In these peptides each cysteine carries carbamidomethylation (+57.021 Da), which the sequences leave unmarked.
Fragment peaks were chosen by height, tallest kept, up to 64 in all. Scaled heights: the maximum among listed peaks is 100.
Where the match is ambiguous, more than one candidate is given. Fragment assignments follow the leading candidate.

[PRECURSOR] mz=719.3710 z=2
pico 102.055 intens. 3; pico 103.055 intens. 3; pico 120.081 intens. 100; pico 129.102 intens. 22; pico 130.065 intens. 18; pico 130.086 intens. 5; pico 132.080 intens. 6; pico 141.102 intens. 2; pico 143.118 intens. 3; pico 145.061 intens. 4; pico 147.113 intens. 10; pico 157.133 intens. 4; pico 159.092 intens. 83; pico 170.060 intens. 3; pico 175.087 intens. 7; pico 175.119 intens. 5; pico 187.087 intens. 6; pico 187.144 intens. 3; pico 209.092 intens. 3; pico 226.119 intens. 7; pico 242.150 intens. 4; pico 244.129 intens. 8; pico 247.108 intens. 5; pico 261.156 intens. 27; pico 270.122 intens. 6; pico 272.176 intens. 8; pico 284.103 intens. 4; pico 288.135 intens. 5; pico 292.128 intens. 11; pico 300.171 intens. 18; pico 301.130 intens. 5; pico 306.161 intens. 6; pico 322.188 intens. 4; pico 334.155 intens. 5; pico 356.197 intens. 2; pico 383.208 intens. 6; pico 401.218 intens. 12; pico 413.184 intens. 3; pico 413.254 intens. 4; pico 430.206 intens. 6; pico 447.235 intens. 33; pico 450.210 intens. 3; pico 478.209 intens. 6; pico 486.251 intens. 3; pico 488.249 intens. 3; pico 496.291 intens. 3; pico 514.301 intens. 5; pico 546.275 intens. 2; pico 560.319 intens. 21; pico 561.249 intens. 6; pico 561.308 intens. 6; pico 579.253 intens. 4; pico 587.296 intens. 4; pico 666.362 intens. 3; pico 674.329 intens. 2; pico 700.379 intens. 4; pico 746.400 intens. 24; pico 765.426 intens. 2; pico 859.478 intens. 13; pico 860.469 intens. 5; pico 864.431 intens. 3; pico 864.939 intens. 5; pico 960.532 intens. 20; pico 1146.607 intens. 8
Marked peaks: 147.113 is y1 +K; 261.156 is y2 +N; 447.235 is y3 +W; 560.319 is y4 +L; 746.400 is y5 +W; 859.478 is y6 +I; 960.532 is y7 +T; 1146.607 is y8 +W; 145.061 is b2 +SG; 292.128 is b3 +F; 478.209 is b4 +W; 579.253 is b5 +T; 129.102 is y1-H2O; 130.086 is y1-NH3; 244.129 is y2-NH3; 430.206 is y3-NH3; 561.249 is b5-H2O; 674.329 is b6-H2O; 270.122 is internal-WT-H2O; 272.176 is internal-IW-CO; 288.135 is internal-WT; 300.171 is internal-IW; 301.130 is internal-WN; 306.161 is internal-FW-CO; 334.155 is internal-FW; 383.208 is internal-WTI-H2O; 401.218 is internal-WTI; 413.254 is internal-IWL; 486.251 is internal-WLW; 514.301 is internal-TIWL; 587.296 is internal-WTIW; 120.081 is imm. F; 159.092 is imm. W
Best hit: SGFWTIWLWNK
Assignment confidence: 99%
Explained intensity: 79%
Backbone bonds with an ion: 9 of 10
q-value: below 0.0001
Protein's organism: Homo sapiens

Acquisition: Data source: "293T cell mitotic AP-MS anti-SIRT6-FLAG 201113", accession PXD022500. Derived from Homo sapiens. Recorded for this sample: strain: HEK293T; material: cells; treatment: paclitaxel (mitotic arrest); time: mitosis; medium: DMEM with 10% fetal bovine serum; extract: anti-FLAG immunoprecipitation, in-gel digest. The protease used was trypsin. Precursors were fragmented using HCD; instrument: Q Exactive HF.